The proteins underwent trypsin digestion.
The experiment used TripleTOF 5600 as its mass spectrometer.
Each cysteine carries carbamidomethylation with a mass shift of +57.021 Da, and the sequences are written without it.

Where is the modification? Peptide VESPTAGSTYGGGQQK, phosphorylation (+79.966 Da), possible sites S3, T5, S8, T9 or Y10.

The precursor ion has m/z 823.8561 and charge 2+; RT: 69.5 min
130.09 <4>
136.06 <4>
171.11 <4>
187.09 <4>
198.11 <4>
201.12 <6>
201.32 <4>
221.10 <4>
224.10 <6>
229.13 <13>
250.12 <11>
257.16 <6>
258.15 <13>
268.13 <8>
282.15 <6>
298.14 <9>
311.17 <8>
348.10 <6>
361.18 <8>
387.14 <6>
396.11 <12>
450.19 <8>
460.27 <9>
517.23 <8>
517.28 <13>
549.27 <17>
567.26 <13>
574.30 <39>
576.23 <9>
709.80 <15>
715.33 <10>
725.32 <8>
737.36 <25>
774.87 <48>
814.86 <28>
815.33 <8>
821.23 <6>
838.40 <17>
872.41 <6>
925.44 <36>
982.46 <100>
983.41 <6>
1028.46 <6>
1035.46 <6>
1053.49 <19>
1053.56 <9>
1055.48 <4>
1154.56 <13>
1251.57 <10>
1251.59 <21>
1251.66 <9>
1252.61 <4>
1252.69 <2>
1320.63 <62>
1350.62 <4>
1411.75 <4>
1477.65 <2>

Position of the modification: S3. Written out: VES[Phospho]PTAGSTYGGGQQK. The signal assigned to b3 at 396.11, y12 at 1154.56 and y13 at 1251.59 is compatible with S3 and not with T5. Fits S3, not S8: y9 at 925.44, y10 at 982.46 and y13 at 1251.59. y9 at 925.44, y10 at 982.46 and y13 at 1251.59 can be matched with the modification on S3, but not with it on T9.

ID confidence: very strong
Interpreted peaks: 201.12 a2, 258.15 y2-NH3, 298.14 b3-H3PO4, 396.11 b3, 517.28 y5, 574.30 y6, 709.80 y14++, 725.32 y15-H3PO4++, 737.36 y7, 774.87 precursor-H3PO4++, 814.86 precursor-H2O++, 838.40 y8, 925.44 y9, 982.46 y10, 1053.49 y11, 1154.56 y12, 1251.59 y13, 1320.63 y14-H3PO4